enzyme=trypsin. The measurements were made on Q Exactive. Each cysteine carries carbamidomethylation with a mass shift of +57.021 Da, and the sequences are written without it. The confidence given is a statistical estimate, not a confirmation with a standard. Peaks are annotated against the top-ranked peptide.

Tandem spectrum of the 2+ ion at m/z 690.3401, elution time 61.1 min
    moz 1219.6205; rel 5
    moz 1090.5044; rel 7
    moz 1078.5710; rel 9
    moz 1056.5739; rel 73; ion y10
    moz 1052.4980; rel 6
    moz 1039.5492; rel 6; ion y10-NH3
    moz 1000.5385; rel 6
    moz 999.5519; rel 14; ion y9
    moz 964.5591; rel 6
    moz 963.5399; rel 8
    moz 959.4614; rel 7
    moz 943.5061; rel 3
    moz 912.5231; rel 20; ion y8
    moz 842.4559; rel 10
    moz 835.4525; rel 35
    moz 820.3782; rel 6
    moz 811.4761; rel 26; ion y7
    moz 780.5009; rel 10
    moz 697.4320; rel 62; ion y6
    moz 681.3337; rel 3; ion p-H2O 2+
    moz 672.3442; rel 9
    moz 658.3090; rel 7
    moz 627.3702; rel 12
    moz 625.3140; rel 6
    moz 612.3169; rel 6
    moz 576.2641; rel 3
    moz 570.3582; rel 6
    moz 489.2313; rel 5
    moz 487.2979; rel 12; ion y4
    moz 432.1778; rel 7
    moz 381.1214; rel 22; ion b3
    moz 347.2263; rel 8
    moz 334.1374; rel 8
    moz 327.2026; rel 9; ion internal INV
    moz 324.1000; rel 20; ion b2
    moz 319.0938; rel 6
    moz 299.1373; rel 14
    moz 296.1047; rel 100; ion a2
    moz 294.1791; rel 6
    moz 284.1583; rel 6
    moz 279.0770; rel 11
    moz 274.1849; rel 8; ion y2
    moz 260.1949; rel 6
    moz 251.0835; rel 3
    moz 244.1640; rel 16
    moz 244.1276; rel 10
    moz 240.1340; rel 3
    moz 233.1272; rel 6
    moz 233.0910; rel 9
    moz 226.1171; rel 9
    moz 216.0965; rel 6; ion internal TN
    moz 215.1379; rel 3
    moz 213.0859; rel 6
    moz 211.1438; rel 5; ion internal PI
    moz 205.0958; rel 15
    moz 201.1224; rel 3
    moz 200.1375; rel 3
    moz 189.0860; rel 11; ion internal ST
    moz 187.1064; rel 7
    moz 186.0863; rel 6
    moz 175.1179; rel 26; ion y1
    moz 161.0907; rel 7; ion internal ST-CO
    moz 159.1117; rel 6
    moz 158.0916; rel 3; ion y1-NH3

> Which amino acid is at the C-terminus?
Arginine, symbol R.

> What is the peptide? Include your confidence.
CYGSTNPINVVR (0.99)

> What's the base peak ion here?
Identity of m/z 296.1047: a2 - the first 2 residues (CY), charge 1+, minus CO.

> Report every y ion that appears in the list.
y1, y2, y4, y6, y7, y8, y9 and y10.